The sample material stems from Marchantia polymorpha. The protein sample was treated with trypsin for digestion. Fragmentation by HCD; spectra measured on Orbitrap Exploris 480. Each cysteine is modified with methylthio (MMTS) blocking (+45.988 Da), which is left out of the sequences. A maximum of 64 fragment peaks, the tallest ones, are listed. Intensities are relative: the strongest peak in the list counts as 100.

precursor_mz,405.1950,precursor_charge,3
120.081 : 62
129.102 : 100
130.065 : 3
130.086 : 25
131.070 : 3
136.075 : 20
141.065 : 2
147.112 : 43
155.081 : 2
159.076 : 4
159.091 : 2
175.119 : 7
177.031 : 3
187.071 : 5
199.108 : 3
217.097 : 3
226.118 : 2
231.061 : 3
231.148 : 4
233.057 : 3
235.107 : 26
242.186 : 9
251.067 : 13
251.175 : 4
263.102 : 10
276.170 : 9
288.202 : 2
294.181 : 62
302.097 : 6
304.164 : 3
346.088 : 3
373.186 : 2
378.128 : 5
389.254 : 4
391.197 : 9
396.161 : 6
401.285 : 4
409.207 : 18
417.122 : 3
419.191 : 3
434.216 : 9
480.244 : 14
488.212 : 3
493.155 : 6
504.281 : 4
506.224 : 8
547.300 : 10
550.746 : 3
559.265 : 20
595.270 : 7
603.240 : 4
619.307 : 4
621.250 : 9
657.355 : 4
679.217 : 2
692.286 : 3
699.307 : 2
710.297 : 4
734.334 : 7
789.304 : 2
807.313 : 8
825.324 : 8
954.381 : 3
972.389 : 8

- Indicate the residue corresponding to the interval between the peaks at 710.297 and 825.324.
  Measured gap 115.027 versus residue mass 115.027: a match to aspartate (D).

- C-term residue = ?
  K (lysine).

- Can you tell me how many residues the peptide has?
  10 amino acid residues.

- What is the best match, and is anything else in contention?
  1) LKFDDDADFK | high, 99%

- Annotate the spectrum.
  Imm-F 120.08; y1-H2O 129.10; y1-NH3 130.09; y1 147.11; int(DA-CO) 159.08; int(DA) 187.07; int(DD) 231.06; int(FD-CO) 235.11; b2 242.19; int(FD) 263.10; y2-H2O 276.17; y2 294.18; int(DDA) 302.10; int(DDD) 346.09; int(FDD) 378.13; b3 389.25; y3-H2O 391.20; y3 409.21; int(DDDA) 417.12; y4 480.24; int(FDDD) 493.16; b4 504.28; int(KFDD) 506.22; y9 2+ 550.75; y5 595.27; b5 619.31; y6-H2O 692.29; y6 710.30; b6 734.33; y7-H2O 807.31; y7 825.32; y8-H2O 954.38; y8 972.39

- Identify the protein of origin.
  arginine--tRNA ligase (AXG93_3459s1170, A0A176W4C6), residues 307 to 316.

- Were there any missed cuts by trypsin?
  1 (after K2).